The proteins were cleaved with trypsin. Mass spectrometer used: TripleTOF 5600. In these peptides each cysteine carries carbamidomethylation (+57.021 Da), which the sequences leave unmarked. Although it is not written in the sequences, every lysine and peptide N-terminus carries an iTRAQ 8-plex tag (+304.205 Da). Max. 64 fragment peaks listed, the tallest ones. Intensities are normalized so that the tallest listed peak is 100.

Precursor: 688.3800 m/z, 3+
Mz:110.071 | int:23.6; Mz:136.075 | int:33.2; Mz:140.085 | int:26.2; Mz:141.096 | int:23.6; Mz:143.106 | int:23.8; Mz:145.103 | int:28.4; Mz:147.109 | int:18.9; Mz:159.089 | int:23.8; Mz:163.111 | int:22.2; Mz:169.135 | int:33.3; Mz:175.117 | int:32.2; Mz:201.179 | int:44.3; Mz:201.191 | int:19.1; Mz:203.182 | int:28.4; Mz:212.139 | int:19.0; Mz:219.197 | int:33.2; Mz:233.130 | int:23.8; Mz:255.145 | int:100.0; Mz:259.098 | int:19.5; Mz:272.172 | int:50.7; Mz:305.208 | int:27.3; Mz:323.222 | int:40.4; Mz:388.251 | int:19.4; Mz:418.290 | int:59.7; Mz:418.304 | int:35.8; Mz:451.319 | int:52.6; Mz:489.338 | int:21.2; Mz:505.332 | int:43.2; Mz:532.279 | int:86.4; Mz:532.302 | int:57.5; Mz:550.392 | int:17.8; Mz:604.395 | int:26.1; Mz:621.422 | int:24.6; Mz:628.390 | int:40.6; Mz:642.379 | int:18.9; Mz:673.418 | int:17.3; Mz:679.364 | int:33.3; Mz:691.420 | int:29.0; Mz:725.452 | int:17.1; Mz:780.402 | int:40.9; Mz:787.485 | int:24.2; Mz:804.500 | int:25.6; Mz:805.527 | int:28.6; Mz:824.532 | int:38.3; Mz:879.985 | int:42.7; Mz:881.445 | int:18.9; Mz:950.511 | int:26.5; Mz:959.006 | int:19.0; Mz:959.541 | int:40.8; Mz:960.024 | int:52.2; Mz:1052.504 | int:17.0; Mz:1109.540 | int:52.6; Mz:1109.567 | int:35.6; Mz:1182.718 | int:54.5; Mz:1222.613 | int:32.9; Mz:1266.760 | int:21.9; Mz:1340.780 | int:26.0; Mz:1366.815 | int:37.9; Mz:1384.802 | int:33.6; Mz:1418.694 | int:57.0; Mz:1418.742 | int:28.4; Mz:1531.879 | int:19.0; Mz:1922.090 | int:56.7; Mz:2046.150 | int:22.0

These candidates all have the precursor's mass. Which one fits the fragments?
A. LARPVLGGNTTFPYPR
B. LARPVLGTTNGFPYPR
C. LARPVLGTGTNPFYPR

The answer is LARPVLGGNTTFPYPR, option A. Matched b and y ions stand at 17 for A, 13 for B and 11 for C.

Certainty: 99%
Marked peaks: {"y2-NH3": 255.145, "y4": 532.279, "b1": 418.290, "b9": 1182.718, "y10": 1109.540, "y2": 272.172, "y6": 780.402, "b3^2+": 323.222, "b5-NH3": 824.532, "b11-H2O": 1366.815, "b11": 1384.802, "y5": 679.364, "immonium Y": 136.075, "y11": 1222.613, "y1": 175.117, "y13": 1418.742, "tag ion": 305.208, "b10-NH3": 1266.760, "b2": 489.338, "b12": 1531.879, "y7": 881.445, "b10^2+": 642.379, "b4-NH3": 725.452, "y9": 1052.504}